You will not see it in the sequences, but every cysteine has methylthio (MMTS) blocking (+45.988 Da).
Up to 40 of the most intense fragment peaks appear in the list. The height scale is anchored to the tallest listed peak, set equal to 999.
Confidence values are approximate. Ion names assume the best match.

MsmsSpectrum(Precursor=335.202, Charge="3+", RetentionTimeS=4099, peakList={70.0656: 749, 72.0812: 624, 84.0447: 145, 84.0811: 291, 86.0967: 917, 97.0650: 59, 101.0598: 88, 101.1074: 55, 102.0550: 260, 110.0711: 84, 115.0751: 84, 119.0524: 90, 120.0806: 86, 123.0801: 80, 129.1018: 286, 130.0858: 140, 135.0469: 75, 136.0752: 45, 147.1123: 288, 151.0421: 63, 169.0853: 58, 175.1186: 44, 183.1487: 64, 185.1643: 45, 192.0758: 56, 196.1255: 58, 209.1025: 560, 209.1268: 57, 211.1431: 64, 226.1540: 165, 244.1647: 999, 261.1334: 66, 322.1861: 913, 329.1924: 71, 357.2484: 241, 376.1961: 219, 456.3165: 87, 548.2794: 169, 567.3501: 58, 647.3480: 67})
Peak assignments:
ion	m/z
y1	147.11
y2	244.16
y3	357.25
y4	456.32
b2	209.10
b3	322.19
b5	548.28
b6	647.35
y1-18	129.10
y1-17	130.09
y2-18	226.15
y5-18	567.35
internal IP-28	183.15
internal IP	211.14
P immonium	70.07
V immonium	72.08
E-18 immonium	84.04
K-17 immonium	84.08
L/I immonium	86.10
K immonium	101.11
E immonium	102.06
H immonium	110.07
Putative peptide: AHIPEVLPK (prob. 0.99)
PTMs: none; Elemental formula: C47H78N12O12; Theoretical neutral mass: 1002.5862 Da; Intensity explained: 84%; Bonds covered: 6 of 8; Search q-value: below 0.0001; Source protein: Serine palmitoyltransferase 1 (LCB1, P25045); Taxon: Saccharomyces cerevisiae

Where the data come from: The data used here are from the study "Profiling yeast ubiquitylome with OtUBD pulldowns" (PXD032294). Species of origin: Saccharomyces cerevisiae. Conditions of this sample: material: whole cell lysate, affinity pulldown eluate; medium: YPD; time: mid-exponential phase. Enzymatic digestion was performed using trypsin. Acquisition was done on Q Exactive.